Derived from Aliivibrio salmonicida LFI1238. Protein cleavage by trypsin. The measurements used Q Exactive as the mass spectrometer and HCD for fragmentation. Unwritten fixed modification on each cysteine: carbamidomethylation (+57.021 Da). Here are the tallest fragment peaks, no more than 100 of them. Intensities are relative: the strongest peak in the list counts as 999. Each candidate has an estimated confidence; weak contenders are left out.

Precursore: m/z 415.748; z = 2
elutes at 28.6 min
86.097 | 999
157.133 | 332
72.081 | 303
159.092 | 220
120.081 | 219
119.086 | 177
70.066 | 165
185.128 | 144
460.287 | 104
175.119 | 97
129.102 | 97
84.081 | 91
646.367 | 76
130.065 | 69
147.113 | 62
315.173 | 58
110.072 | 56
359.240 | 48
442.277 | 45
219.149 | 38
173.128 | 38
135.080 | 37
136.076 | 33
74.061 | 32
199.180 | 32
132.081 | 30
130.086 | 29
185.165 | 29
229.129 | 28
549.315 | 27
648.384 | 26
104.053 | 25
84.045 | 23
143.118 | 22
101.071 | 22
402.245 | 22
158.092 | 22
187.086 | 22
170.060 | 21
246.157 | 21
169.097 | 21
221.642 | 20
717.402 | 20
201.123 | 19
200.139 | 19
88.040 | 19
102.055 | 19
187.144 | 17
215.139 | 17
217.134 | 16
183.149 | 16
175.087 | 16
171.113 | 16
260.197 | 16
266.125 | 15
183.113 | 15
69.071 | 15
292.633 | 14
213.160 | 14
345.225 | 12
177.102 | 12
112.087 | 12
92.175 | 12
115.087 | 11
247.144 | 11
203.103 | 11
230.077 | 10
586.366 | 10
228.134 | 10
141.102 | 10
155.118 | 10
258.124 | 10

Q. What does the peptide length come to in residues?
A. Length: 7 residues.

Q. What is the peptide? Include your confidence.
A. LAWTIAR, high

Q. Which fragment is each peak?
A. 74.061 imm T | 86.097 imm L/I | 112.087 imm R-NH3 | 157.133 a2 | 158.092 y1-NH3 | 159.092 imm W | 175.119 y1 | 185.128 b2 | 187.144 internal TI-CO | 215.139 internal TI | 221.642 y4-H2O++ | 229.129 y2-NH3 | 246.157 y2 | 258.124 internal AW | 315.173 y5-NH3++ | 359.240 y3 | 442.277 y4-H2O | 460.287 y4 | 646.367 y5 | 717.402 y6

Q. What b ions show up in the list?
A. b2.

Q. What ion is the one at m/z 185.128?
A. The ion b2 gives the peak at m/z 185.128; it corresponds to the first 2 residues (LA), charge 1+.

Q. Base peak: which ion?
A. m/z 86.097 represents imm L/I, namely the immonium ion of leucine or isoleucine.